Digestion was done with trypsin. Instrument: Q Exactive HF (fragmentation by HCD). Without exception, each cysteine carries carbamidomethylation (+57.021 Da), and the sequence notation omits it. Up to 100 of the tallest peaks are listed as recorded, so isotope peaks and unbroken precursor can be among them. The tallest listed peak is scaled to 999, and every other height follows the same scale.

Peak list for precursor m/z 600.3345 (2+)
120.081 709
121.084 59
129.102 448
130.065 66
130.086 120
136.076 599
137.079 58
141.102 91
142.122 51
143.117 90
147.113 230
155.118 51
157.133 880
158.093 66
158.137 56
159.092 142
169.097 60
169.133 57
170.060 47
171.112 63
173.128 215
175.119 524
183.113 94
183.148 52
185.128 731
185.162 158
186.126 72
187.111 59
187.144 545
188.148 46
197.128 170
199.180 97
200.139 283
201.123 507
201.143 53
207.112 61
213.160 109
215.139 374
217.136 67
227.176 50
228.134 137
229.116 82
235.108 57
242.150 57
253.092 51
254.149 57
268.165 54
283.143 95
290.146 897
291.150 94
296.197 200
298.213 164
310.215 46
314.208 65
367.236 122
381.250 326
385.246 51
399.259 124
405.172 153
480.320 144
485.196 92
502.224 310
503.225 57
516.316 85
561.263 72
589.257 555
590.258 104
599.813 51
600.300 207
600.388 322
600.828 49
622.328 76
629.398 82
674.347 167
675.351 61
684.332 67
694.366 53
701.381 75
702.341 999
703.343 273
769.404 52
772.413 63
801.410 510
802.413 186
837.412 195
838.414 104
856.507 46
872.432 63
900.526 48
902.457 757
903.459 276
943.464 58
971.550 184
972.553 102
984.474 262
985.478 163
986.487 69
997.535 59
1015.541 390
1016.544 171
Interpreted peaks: y6 = 702.341 | y2 = 290.146 | a2 = 157.133 | y8 = 902.457 | b2 = 185.128 | y5 = 589.257 | internal LT-28 = 187.144 | y1 = 175.119 | y7 = 801.410 | internal TV = 201.123 | y9 = 1015.541 | internal LT = 215.139 | b4-18 = 381.250 | y4 = 502.224 | y8 isotope = 903.459 | y6 isotope = 703.343 | internal TV-28 = 173.128 | internal LTV-18 = 296.197 | y7 isotope = 802.413 | y9 isotope = 1016.544 | internal LT-18 = 197.128 | b3 = 298.213 | y3 = 405.172 | b5-18 = 480.320 | b4 = 399.259 | internal VL = 213.160 | y5 isotope = 590.258 | internal IL-28 = 199.180 | y2 isotope = 291.150 | internal TV-18 = 183.113 | y4-17 = 485.196 | y6-18 = 684.332 | y1-17 = 158.093 | internal LTV = 314.208 | y9-18 = 997.535 | y4 isotope = 503.225 | a2 isotope = 158.137 | internal IL = 227.176 | internal LT-28 isotope = 188.148
Match: AILTVLSPN[Deamidated]DR
Assignment confidence: 0.99
Chemical formula: C52H90N14O18; Theoretical neutral mass: 1198.6558 Da; Explained intensity: 61%; Bond coverage: 9 of 10; Stretches of unproven order: A1-I2